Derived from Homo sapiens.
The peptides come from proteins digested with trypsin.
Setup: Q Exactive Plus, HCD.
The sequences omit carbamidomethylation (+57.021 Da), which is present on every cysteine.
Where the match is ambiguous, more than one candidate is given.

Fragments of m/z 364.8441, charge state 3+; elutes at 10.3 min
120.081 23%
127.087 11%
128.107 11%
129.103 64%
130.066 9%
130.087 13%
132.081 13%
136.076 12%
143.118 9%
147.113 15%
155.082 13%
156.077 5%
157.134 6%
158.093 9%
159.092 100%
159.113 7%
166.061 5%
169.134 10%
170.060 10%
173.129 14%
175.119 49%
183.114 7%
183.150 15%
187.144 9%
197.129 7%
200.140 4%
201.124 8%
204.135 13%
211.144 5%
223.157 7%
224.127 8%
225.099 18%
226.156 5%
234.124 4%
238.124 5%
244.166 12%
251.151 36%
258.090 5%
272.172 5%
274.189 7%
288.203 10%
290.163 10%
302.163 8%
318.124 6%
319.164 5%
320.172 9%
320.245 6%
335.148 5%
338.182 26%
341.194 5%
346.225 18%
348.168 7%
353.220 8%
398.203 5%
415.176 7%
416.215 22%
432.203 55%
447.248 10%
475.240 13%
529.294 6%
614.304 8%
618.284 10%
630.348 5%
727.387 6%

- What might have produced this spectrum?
  HSIHWPCR
Certainty: very strong

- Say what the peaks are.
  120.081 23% [unknown]
127.087 11% [unknown]
128.107 11% [unknown]
129.103 64% [unknown]
130.066 9% [unknown]
130.087 13% [unknown]
132.081 13% [unknown]
136.076 12% [unknown]
143.118 9% [unknown]
147.113 15% [unknown]
155.082 13% [unknown]
156.077 5% [unknown]
157.134 6% [unknown]
158.093 9% [y1-17]
159.092 100% [immonium W]
159.113 7% [unknown]
166.061 5% [unknown]
169.134 10% [unknown]
170.060 10% [unknown]
173.129 14% [unknown]
175.119 49% [y1]
183.114 7% [unknown]
183.150 15% [unknown]
187.144 9% [unknown]
197.129 7% [unknown]
200.140 4% [unknown]
201.124 8% [unknown]
204.135 13% [unknown]
211.144 5% [unknown]
223.157 7% [unknown]
224.127 8% [unknown]
225.099 18% [b2]
226.156 5% [unknown]
234.124 4% [unknown]
238.124 5% [b4^2]
244.166 12% [unknown]
251.151 36% [unknown]
258.090 5% [unknown]
272.172 5% [unknown]
274.189 7% [unknown]
288.203 10% [unknown]
290.163 10% [unknown]
302.163 8% [unknown]
318.124 6% [y2-17]
319.164 5% [unknown]
320.172 9% [b3-18]
320.245 6% [unknown]
335.148 5% [y2]
338.182 26% [b3]
341.194 5% [unknown]
346.225 18% [unknown]
348.168 7% [unknown]
353.220 8% [unknown]
398.203 5% [unknown]
415.176 7% [y3-17]
416.215 22% [unknown]
432.203 55% [y3]
447.248 10% [a4]
475.240 13% [b4]
529.294 6% [unknown]
614.304 8% [unknown]
618.284 10% [y4]
630.348 5% [unknown]
727.387 6% [unknown]

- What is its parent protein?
  X-ray repair cross-complementing protein 5 (XRCC5, P13010), residues 243 to 250.

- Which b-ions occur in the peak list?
  b2, b3 and b4.

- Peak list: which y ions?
  y1, y2, y3 and y4.